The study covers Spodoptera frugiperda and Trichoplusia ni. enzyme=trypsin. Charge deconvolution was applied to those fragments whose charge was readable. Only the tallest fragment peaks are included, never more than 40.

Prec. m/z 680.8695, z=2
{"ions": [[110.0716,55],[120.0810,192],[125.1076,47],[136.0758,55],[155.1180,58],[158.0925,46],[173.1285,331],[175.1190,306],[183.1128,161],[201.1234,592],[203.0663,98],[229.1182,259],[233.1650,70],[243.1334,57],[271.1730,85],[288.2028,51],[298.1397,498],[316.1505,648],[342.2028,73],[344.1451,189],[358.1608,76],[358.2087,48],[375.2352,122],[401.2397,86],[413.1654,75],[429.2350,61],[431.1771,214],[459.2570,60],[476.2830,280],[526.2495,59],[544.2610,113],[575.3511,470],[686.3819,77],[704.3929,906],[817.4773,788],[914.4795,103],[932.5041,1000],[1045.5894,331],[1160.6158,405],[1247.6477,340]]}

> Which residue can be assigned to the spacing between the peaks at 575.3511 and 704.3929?
The match is glutamate (E): gap 129.0418, residue mass 129.0426.

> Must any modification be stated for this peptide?
No, none.

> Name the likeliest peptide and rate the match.
LSDLDIEVTSLR
Match confidence: 99%
Other contenders: none

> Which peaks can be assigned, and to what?
932.5041: y8; 704.3929: y6; 817.4773: y7; 316.1505: b3; 201.1234: b2; 298.1397: b3-H2O; 575.3511: y5; 1160.6158: y10; 1247.6477: y11; 173.1285: a2; 1045.5894: y9; 175.1190: y1; 476.2830: y4; 229.1182: int. DL; 431.1771: int. SDLD; 344.1451: int. DLD; 183.1128: b2-H2O; 375.2352: y3; 544.2610: b5; 203.0663: int. SD; 401.2397: a4; 271.1730: y2-NH3; 686.3819: y6-H2O; 358.1608: int. DIE; 342.2028: int. LDI; 429.2350: b4; 459.2570: y4-NH3; 526.2495: b5-H2O; 243.1334: int. IE; 288.2028: y2; 358.2087: y3-NH3; 158.0925: y1-NH3

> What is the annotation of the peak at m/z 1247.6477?
m/z 1247.6477 is y11: the last 11 residues (SDLDIEVTSLR), charge 1+.